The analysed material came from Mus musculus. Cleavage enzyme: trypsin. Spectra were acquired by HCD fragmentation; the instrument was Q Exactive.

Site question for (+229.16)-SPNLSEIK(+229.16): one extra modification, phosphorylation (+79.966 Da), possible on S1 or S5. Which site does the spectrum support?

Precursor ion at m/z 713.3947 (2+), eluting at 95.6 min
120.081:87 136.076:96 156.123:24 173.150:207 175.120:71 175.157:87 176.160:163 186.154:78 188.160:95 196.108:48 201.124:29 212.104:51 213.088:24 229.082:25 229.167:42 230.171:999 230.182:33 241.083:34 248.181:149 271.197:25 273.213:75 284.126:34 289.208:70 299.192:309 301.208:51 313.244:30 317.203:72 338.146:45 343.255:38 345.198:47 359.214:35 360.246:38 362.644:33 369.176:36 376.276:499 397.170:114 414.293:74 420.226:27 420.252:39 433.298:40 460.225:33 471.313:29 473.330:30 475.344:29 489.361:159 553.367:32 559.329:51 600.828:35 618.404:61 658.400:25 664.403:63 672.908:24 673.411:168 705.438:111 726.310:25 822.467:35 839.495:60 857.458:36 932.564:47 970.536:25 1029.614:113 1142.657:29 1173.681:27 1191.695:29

Position of the modification: S1. Written out: (+229.16)-S(+79.97)PNLSEIK(+229.16). A modification at S1 accounts for b1 at 397.170, y4 at 705.438 and y7 at 1029.614, whereas one at S5 does not.

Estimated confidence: almost certain, 99%
Peak identities: {"y1": 376.276, "y2": 489.361, "y3": 618.404, "y4": 705.438, "y6": 932.564, "y7": 1029.614, "b1": 397.170, "a1": 369.176, "parent-H3PO4++": 664.403, "tag ion": 230.171}